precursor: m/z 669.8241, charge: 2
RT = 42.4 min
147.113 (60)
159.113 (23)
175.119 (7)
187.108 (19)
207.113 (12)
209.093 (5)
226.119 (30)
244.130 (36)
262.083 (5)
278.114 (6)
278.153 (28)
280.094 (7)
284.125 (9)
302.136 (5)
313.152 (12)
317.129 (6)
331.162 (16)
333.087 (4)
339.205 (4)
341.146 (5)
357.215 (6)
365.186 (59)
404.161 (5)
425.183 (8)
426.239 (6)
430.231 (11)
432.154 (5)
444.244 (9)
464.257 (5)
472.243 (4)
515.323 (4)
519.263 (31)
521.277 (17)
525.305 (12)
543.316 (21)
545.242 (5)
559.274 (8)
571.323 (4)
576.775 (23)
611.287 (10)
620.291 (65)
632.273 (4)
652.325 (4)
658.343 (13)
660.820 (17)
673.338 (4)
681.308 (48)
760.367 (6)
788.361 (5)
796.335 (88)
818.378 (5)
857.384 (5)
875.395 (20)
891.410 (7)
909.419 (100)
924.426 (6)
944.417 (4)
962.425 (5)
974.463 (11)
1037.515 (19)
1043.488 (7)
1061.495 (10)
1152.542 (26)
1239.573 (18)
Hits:
1) VSDKLDC[+57.0215]GVSMK | very strong
Modifications: carbamidomethylation on C7
Chemical formula: C54H95N15O20S2
Monoisotopic mass: 1337.6319 Da
Error: +1.3 ppm
Share of listed intensity explained: 86%
Bonds covered: 11 of 11
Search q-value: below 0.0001
Taxon: Bombyx mori
Marked peaks: 147.113: y1, 278.153: y2, 365.186: y3, 464.257: y4, 521.277: y5, 681.308: y6, 796.335: y7, 909.419: y8, 1037.515: y9, 519.263: y9^2, 1152.542: y10, 576.775: y10^2, 1239.573: y11, 620.291: y11^2, 187.108: b2, 302.136: b3, 430.231: b4, 543.316: b5, 658.343: b6, 818.378: b7, 875.395: b8, 974.463: b9, 1061.495: b10, 891.410: y8-H2O, 611.287: y11-H2O^2, 284.125: b3-H2O, 525.305: b5-H2O, 857.384: b8-H2O, 1043.488: b10-H2O, 159.113: a2, 515.323: a5, 660.820: prec-H2O^2, 244.130: internal DK, 313.152: internal SDK-H2O, 317.129: internal C[+57.0215]GV, 331.162: internal SDK, 333.087: internal DC[+57.0215]G, 357.215: internal DKL, 404.161: internal C[+57.0215]GVS, 432.154: internal DC[+57.0215]GV, 444.244: internal SDKL, 472.243: internal DKLD

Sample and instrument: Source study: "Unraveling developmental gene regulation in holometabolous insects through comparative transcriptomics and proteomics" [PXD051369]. The sample was prepared from Bombyx mori. Recorded for this sample: material: whole animal; time: pupa, day 3 post-pupation; stage: pupa. Proteins were subjected to digestion with trypsin. Tandem mass spectra were obtained on Orbitrap Exploris 480 by means of HCD fragmentation.